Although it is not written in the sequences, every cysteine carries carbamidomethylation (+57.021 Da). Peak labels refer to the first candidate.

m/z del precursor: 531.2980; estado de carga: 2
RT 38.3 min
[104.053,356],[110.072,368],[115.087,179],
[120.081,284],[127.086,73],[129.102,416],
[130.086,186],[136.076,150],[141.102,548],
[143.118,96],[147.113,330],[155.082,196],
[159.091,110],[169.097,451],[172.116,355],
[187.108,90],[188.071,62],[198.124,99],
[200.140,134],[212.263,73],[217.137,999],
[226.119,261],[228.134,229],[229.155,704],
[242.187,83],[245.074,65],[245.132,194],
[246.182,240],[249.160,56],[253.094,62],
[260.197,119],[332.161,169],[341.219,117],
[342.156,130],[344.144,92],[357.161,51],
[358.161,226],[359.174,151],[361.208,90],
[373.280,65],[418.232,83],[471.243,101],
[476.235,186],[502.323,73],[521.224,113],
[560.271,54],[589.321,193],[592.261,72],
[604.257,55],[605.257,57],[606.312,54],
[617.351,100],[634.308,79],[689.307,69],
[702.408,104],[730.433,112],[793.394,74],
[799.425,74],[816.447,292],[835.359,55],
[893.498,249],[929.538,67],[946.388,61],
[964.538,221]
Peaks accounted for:
a2 141.102
b2 169.097
y1-18 129.102
y1 147.113
y7 893.498
int(IDE) 358.161
y8 964.538
y1-17 130.086
b3 332.161
immonium Y 136.076
y2 260.197
int(YIDE) 521.224
y6 730.433
int(IDEL) 471.243
y5 617.351
y2-18 242.187
y4 502.323
y3 373.280
b5 560.271
Peptide: PAYIDELIK
Confidence in the match: 0.99
PTMs: none | Formula: C50H80N10O15 | Calculated mass: 1060.5805 Da | Explained intensity: 33% | Bond coverage: 8 of 8 | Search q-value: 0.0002 | From protein: Phosphopantothenate--cysteine ligase CAB2 (CAB2, P40506) | Residues: 50-58 | Organism: Saccharomyces cerevisiae | Order not fixed by the main ion series: none

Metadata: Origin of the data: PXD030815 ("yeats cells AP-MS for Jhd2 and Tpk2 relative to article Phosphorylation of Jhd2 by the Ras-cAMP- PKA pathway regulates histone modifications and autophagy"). This sample is of Saccharomyces cerevisiae origin. Conditions of this sample: material: affinity-purified protein complexes from cell lysate; medium: YPD rich medium; time: grown to OD600 1.0; extract: anti-FLAG or IgG bead affinity purification, on-bead trypsin digest. Protease for the digest: trypsin. Tandem mass spectra were obtained on Q Exactive HF by means of HCD fragmentation.